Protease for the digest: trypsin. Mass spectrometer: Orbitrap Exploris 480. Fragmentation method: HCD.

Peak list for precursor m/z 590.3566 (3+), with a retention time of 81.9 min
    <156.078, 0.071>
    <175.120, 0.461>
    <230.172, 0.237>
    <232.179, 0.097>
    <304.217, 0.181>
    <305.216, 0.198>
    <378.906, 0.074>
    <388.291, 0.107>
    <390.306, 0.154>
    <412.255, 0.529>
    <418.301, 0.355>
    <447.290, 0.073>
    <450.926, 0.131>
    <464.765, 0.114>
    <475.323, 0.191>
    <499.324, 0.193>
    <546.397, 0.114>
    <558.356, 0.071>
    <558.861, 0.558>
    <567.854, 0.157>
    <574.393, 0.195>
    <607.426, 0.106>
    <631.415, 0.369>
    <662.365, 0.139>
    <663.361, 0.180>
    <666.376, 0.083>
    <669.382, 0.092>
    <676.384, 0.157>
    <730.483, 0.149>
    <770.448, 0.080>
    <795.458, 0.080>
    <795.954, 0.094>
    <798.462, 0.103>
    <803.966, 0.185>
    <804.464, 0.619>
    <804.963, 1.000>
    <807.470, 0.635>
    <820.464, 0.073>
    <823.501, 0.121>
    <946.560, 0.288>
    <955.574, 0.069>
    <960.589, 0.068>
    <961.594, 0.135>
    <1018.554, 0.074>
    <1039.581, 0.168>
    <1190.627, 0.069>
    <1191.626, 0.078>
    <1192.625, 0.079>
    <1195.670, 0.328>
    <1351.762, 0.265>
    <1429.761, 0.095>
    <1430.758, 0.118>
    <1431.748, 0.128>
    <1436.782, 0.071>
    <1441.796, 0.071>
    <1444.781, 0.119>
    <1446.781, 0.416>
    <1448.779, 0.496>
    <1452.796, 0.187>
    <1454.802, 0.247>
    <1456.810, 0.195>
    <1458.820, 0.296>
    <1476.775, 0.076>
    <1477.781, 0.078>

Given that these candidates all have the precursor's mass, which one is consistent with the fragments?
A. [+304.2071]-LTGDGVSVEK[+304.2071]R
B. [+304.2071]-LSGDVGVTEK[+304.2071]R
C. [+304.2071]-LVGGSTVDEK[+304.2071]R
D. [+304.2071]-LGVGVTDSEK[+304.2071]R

D, namely [+304.2071]-LGVGVTDSEK[+304.2071]R. Tally of matched b and y ions: 6 for A, 6 for B, 9 for C and 15 for D.

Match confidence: almost certain
Assignments:
175.120 y1
304.217 y2++
305.216 whole tag
390.306 a1
412.255 y4++
418.301 b1
475.323 b2
546.397 a3
574.393 b3
607.426 y2
631.415 b4
676.384 y10++
730.483 b5
823.501 y4
946.560 b7
1039.581 y6
1195.670 y8
1351.762 y10